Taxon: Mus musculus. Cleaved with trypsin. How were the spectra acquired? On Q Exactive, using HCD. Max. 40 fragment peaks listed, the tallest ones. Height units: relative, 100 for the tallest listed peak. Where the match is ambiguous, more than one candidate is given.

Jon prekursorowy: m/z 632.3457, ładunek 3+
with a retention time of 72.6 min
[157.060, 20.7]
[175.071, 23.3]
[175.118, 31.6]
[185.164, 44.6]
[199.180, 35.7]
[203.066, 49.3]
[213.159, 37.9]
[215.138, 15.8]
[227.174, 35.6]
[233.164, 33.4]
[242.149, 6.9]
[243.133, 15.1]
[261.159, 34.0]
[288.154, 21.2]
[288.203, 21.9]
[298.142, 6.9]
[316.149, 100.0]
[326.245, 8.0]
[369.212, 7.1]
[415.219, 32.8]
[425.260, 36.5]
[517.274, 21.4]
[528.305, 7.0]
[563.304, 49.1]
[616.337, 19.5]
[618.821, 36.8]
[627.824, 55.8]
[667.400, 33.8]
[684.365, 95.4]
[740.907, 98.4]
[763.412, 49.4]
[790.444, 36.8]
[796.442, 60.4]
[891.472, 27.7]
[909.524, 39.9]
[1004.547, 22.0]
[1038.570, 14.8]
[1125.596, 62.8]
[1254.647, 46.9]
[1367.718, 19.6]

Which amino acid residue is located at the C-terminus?
R, arginine.

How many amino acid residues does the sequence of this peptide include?
Length: 15 residues.

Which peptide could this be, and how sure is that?
SDLVLLESEIEK[GG]HIR [secure]

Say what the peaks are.
175.071: a2
175.118: y1
185.164: internal-LV-CO
199.180: internal-LL-CO
203.066: b2
213.159: internal-LV
215.138: internal-LE-CO
227.174: internal-LL
243.133: internal-LE
288.154: a3
288.203: y2
298.142: b3-H2O
316.149: b3
326.245: internal-LVL
415.219: b4
425.260: y3
528.305: b5
563.304: y8^2
618.821: y9-H2O^2
627.824: y9^2
667.400: y4
684.365: y10^2
740.907: y11^2
790.444: y12^2
796.442: y5
909.524: y6
1038.570: y7
1125.596: y8
1254.647: y9
1367.718: y10